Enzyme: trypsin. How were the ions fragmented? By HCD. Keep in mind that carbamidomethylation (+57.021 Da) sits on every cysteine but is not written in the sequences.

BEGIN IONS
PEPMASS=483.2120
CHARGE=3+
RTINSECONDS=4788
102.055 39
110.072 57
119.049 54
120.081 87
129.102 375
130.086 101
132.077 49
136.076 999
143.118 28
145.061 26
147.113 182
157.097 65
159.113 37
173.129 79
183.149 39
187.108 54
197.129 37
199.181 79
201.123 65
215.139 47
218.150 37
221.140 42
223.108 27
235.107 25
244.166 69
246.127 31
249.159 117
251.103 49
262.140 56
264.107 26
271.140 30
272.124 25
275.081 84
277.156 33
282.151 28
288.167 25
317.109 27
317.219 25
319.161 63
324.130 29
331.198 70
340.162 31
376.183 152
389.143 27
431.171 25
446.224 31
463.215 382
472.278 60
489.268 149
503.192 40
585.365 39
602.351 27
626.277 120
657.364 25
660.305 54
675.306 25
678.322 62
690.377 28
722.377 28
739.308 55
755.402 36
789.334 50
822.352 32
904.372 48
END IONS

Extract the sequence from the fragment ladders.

The neutral mass calculated from the precursor m/z 483.2120 and charge 3+ is 1446.614 Da.

The y ladder begins at 19.018 (water plus a proton) and is read from the C-terminus:
y1 147.113: +128.095 = K
y2 262.140: +115.027 = D
y3 319.161: +57.021 = G
y4 376.183: +57.022 = G
y5 463.215: +87.032 = S
y6 626.277: +163.062 = Y
y7 789.334: +163.057 = Y
y8 904.372: +115.038 = D
Gap from the last y ion to MH+: 543.25 = a stretch of undetermined residues

Reading the b ions from the N-terminus, with a proton (1.007) as the start:
b 157.097: +156.090 = a gap, perhaps R, or G + V
b 271.140: +114.043 = N
b 431.171: +160.031 = C(+57.02)
b 822.352: +391.181 = a stretch of undetermined residues

Across the two ladders, b 431.171 to the complement of y 904.372: 113.09 = L/I

What the steps support is [156.090 Da]NCLDYYSGGDK; they leave the rest open. L is written for L/I.

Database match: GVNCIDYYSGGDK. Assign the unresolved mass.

156.090 = GV (calculated 156.090)
The peptide's calculated mass is 1446.609 Da.

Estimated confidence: high
Fragment assignments: 129.102 [a2] | 130.086 [y1-17] | 136.076 [immonium Y] | 145.061 [SG internal] | 147.113 [y1] | 157.097 [b2] | 223.108 [y5-18(2+)] | 251.103 [YS internal] | 262.140 [y2] | 271.140 [b3] | 275.081 [NC internal] | 317.109 [SGGD internal] | 319.161 [y3] | 376.183 [y4] | 431.171 [b4] | 463.215 [y5] | 503.192 [NCID internal] | 626.277 [y6] | 789.334 [y7] | 822.352 [b7] | 904.372 [y8]